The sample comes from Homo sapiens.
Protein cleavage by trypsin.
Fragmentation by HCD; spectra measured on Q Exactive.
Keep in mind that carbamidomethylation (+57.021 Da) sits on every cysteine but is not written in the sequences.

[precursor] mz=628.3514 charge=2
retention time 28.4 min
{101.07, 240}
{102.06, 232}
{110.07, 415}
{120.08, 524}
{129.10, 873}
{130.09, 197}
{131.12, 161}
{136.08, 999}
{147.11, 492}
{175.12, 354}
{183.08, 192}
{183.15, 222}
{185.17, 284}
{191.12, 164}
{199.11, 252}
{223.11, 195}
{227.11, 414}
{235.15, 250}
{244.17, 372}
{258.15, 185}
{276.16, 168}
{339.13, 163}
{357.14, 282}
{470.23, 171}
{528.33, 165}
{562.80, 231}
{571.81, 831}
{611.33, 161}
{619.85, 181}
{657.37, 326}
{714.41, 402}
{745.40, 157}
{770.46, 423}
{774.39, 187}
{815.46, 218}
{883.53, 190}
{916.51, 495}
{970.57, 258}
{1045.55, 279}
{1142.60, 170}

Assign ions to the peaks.
y_1+ +K 147.11, y_6+ 714.41, y_7+ +T 815.46, y_8+ +T 916.51, y_9+ +E 1045.55, y_10+ +P 1142.60, y_10++ 571.81, y_1-H2O+ 129.10, y_1-NH3+ 130.09, y_10-H2O++ 562.80, a_2+ 183.15, prec-NH3++ 619.85, Imm-E 102.06

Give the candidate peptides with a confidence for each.
1) IPETTPIEEVK - 0.99

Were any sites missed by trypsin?
Zero missed sites.

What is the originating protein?
La-related protein 4 (LARP4, Q71RC2), residues 206 to 216.

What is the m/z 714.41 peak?
Ion y_6+ is the peak at m/z 714.41: the last 6 residues (PIEEVK), charge 1+.

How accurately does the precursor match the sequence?
Theoretical m/z = 628.3426, thus error = +13.9 ppm.